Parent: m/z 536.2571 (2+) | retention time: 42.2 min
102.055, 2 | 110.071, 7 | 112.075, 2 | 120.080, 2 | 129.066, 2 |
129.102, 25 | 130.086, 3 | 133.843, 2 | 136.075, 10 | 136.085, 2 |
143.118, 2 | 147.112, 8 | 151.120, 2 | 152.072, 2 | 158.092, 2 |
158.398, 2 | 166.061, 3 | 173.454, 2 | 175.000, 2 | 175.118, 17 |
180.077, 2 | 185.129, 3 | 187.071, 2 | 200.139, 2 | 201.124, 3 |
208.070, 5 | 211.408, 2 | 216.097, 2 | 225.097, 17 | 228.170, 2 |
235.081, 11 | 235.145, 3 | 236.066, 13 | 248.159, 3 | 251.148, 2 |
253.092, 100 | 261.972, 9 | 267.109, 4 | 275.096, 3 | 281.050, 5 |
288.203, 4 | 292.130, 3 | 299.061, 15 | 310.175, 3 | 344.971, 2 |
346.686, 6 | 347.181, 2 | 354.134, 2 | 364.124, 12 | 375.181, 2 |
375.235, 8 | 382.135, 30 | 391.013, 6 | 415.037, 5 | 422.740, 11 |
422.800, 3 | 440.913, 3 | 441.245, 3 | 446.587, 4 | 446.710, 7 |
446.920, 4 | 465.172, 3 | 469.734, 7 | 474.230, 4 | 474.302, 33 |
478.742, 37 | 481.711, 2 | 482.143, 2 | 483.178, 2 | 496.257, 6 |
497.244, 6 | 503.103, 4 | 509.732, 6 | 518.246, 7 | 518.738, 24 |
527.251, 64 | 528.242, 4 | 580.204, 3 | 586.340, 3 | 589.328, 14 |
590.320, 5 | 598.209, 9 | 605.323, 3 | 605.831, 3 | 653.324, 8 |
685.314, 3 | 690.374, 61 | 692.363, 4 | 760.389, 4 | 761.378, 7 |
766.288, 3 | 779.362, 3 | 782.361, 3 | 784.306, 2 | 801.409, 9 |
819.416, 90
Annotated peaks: y1 175.118, y2 288.203, y3 375.235, y4 474.302, y5 589.328, y6 690.374, y7 819.416, y8++ 478.742, b2 253.092, b3 382.135, b4 483.178, b5 598.209, b7 784.306, y1-NH3 158.092, y7-H2O 801.409, y8-H2O++ 469.734, b2-H2O 235.081, b3-H2O 364.124, b4-H2O 465.172, a2 225.097, precursor-H2O++ 527.251, internal-SL 201.124, internal-HE 267.109, imm. E 102.055, imm. H 110.071
Proposed peptide: DHETDVSLR, 99%
Modified residues: none
Elemental formula: C43H70N14O18
Mass error: +0.4 ppm
Backbone bonds with an ion: 8 of 8
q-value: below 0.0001
Order not fixed by the main ion series: none

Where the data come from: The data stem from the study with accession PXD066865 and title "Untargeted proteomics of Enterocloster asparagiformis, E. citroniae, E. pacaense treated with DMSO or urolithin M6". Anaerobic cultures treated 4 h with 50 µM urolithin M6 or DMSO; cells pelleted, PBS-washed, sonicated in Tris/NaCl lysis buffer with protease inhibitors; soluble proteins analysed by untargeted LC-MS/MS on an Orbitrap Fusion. Sample conditions: material: cell lysate; treatment: vehicle (DMSO); time: 4 h. The peptides result from digestion with trypsin. Acquisition instrument: Orbitrap Fusion.